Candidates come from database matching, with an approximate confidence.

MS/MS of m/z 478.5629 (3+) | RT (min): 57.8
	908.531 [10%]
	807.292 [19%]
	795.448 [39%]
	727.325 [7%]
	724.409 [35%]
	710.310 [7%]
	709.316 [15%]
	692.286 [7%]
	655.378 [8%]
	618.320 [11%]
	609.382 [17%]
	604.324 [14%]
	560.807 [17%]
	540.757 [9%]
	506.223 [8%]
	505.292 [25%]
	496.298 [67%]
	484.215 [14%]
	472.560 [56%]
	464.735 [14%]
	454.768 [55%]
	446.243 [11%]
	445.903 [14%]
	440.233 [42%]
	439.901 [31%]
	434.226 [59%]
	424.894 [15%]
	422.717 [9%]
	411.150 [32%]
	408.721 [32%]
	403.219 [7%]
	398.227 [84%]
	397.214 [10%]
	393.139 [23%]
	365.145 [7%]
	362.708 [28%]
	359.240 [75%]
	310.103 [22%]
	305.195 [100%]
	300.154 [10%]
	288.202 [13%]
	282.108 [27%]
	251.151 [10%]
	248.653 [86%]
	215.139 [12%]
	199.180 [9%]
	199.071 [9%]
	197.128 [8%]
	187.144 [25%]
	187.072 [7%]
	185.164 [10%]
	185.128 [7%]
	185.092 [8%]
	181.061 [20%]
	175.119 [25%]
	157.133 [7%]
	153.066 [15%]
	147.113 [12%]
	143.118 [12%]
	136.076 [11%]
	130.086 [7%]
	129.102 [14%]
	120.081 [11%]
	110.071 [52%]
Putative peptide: QS[Phospho]ETLADIHALR
Conf.: 75%
Also possible: QSET[Phospho]LADIHALR [25%]
The peaks do not settle the modification site.
Neutral mass: 1432.667 Da
Interpreted peaks (best match):
- 305.195: y5++
- 248.653: y4++
- 398.227: y7++
- 359.240: y3+
- 496.298: y4+
- 472.560: p-H2O+++
- 454.768: y8++
- 110.071: imm. H
- 795.448: y7+
- 724.409: y6+
- 362.708: y6++
- 187.144: int TL-CO
- 505.292: y9++
- 175.119: y1+
- 807.292: b7-H2O+
- 560.807: y10-H2O++
- 609.382: y5+
- 604.324: y11-H3PO4++
- 445.903: p-H3PO4+++
- 288.202: y2+
- 215.139: int TL
- 251.151: int IH
- 300.154: int LAD
- 908.531: y8+
- 197.128: int TL-H2O
- 187.072: int AD
- 185.128: int LA
- 157.133: int LA-CO
- 727.325: b7-H3PO4+

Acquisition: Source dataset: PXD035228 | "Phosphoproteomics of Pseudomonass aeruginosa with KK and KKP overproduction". Species of origin: Pseudomonas aeruginosa PAO1. Recorded for this sample: strain: PAO1; genotype: overexpression of pfkA-pfkB-pfpC (KKP) from pHERD20T; treatment: L-arabinose induction; medium: LB with ampicillin. The digest was prepared with trypsin. These are HCD spectra acquired on Q Exactive HF.